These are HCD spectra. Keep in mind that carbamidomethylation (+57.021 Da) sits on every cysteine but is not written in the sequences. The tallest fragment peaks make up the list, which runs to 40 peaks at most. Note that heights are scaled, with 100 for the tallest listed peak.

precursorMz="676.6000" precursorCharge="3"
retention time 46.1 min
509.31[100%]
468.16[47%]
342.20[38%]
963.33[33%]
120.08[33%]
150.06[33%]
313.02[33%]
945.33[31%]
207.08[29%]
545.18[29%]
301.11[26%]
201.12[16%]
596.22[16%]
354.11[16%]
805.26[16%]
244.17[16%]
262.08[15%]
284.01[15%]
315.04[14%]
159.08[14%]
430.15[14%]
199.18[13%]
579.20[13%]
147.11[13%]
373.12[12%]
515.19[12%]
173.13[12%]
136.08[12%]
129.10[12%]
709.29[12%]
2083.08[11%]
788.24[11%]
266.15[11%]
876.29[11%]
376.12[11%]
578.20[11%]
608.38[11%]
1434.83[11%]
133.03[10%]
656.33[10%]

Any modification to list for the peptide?
Yes: oxidation on M16.

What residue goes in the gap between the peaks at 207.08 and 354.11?
The spacing comes out at 147.03. That corresponds to methionine (M) with oxidation, residue mass 147.04.

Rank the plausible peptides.
DGQEDMEASLENLQNM[Oxidation]GM (probable)

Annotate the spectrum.
y1 150.06, y2 207.08, y3 354.11, y4 468.16, y5 596.22, b3 301.11, b4 430.15, b5 545.18, b7 805.26, b8 876.29, b9 963.33, b7-NH3 788.24, b9-H2O 945.33, int. AS 159.08, int. SL-CO 173.13, int. SL 201.12, int. NM[Oxidation] 262.08